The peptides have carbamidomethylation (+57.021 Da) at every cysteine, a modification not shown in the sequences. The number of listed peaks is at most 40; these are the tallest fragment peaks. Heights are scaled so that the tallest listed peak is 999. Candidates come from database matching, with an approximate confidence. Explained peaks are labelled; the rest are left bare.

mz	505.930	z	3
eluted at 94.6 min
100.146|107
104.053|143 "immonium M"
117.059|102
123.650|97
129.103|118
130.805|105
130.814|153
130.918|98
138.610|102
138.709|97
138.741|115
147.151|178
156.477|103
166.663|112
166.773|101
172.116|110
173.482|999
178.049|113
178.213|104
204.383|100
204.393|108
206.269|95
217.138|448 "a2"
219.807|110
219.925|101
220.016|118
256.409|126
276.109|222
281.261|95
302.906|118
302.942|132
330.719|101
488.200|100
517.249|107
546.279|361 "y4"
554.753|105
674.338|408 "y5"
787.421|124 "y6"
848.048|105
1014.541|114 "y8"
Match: MLEQLNIQSHFR, probability 0.90
Molecular formula: C66H106N20O19S | Intensity explained: 25% | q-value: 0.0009 | Organism: Nitratidesulfovibrio vulgaris | Observed mass: 1514.768 Da | Order not fixed by the main ion series: M1-Q4, L5-N6, S9-R12

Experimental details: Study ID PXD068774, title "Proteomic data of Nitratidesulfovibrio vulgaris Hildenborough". The sample originates from Nitratidesulfovibrio vulgaris str. Hildenborough. Conditions of this sample: strain: Hildenborough DSM 644; material: whole cell pellet; treatment: no sulfamethoxazole; dose: 0 µM; medium: hydrogen, acetate, sulfate; time: day 31, late stationary phase; extract: tryptic digest of crude extract. Peptides were produced with trypsin as the protease. Mass spectrometer Orbitrap Fusion, fragmentation HCD.